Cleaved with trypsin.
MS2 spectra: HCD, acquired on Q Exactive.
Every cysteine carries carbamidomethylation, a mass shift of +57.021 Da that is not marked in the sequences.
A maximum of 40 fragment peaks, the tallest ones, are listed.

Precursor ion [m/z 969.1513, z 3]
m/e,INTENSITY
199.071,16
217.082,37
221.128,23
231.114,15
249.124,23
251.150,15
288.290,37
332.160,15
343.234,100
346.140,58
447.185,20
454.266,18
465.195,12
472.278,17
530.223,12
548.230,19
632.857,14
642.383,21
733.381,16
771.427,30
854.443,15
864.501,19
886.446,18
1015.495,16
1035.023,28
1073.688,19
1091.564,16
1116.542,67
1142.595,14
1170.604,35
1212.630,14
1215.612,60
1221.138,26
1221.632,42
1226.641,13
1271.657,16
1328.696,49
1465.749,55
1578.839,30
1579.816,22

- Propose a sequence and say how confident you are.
  DTFTTGTLFEDVLHLVTEDEGLEPVK, probability 99%

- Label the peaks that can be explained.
  343.234: y3 | 1116.542: y10 | 1215.612: y11 | 346.140: b3-H2O | 1465.749: y13 | 1328.696: y12 | 1221.632: y22++ iso1 | 217.082: b2 | 1170.604: y21++ | 1578.839: y14 | 771.427: y7 | 1035.023: y18++ | 1221.138: y22++ | 221.128: internal TF-CO | 249.124: internal TF | 642.383: y6 | 447.185: b4-H2O | 548.230: b5-H2O | 454.266: y4-H2O | 886.446: y8 | 472.278: y4 | 733.381: y13++ | 199.071: b2-H2O | 1271.657: y23++ | 1015.495: y9 | 1091.564: y19++ | 231.114: internal TF-H2O | 251.150: internal LH | 465.195: b4

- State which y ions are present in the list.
  y3, y4, y6, y7, y8, y9, y10, y11, y12, y13, y14, y18, y19, y21, y22 and y23.

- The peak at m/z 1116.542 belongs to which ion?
  The m/z 1116.542 peak is y10, meaning the last 10 residues (TEDEGLEPVK), charge 1+.

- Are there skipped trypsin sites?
  The peptide contains none.